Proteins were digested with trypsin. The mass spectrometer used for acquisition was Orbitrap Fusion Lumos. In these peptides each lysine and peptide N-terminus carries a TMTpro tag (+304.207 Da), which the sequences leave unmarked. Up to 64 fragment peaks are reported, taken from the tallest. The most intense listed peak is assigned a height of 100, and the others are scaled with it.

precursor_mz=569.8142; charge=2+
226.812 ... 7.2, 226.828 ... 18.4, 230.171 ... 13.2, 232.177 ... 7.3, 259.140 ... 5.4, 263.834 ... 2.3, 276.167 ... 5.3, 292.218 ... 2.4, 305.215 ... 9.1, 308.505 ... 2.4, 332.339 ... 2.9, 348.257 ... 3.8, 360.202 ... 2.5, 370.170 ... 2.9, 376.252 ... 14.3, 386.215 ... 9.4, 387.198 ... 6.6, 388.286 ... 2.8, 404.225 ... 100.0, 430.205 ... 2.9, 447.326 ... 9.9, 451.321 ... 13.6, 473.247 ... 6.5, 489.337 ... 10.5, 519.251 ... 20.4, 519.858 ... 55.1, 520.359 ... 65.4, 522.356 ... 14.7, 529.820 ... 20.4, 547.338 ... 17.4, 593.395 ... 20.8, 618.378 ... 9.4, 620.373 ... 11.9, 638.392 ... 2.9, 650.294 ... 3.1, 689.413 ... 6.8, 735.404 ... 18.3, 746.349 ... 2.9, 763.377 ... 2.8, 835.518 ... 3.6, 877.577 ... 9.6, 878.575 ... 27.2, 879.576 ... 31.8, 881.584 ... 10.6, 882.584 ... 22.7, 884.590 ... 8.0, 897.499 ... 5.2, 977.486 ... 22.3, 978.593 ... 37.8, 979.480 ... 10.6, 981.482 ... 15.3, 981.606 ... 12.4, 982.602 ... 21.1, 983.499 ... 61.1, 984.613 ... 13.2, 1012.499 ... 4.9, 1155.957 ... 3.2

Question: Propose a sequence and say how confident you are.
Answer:
* AIMN(deam)QTR (confidence 0.99)

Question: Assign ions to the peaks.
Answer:
mz,ion
259.140,y2-NH3
276.167,y2
305.215,intact tag
348.257,a1
376.252,b1
386.215,y3-H2O
387.198,y3-NH3
404.225,y3
489.337,b2
519.251,y4
620.373,b3
650.294,y5
735.404,b4
746.349,y6-NH3
763.377,y6

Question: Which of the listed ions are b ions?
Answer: b1, b2, b3 and b4.